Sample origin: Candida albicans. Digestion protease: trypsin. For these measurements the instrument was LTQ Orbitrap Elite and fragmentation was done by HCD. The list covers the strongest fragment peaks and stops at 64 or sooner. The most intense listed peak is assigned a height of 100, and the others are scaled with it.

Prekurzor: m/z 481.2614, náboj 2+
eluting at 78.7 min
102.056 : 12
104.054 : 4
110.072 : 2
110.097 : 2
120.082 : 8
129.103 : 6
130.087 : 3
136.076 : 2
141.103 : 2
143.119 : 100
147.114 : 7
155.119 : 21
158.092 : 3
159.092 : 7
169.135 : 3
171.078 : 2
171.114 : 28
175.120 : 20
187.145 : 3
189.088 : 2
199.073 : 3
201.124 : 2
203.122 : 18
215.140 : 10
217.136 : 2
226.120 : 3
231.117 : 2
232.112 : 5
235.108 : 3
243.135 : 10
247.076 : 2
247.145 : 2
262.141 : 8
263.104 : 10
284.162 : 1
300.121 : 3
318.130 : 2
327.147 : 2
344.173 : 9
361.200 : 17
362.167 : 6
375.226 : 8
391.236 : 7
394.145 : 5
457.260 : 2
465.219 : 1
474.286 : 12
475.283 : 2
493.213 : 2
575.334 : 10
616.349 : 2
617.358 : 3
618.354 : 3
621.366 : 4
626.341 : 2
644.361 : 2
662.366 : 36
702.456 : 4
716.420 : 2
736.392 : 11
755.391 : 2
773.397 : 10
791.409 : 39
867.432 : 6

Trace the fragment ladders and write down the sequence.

Since the precursor at m/z 481.2614 has charge 2+, its neutral mass is 960.508 Da.

y-ion ladder, read starting at the C-terminus, from H2O plus a proton (19.018):
y1 175.120: +156.102 = R
y2 361.200: +186.080 = W
y3 474.286: +113.086 = L/I
y4 575.334: +101.048 = T
y5 662.366: +87.032 = S
y6 791.409: +129.043 = E
Step from the final y ion to the whole peptide (MH+): 170.11 = a gap that could be A + V, or G + L/I

Putting the steps together: (170.11 Da)ESTLWR. This is not a full sequence. Any L could be I.

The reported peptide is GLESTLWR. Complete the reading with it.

The gap of 170.11 is GL, calculated 170.106.
Total: 960.503 Da calculated, 960.508 Da from the precursor.

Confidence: 99%
Ions assigned: immonium E 102.056, a2 143.119, y1-NH3 158.092, immonium W 159.092, ST-H2O internal 171.078, b2 171.114, y1 175.120, TL-CO internal 187.145, ST internal 189.088, TL internal 215.140, LE internal 243.135, EST-H2O internal 300.121, EST internal 318.130, y2-NH3 344.173, y2 361.200, y3-NH3 457.260, y3 474.286, y4 575.334, y5-H2O 644.361, y5 662.366, y6-H2O 773.397, y6 791.409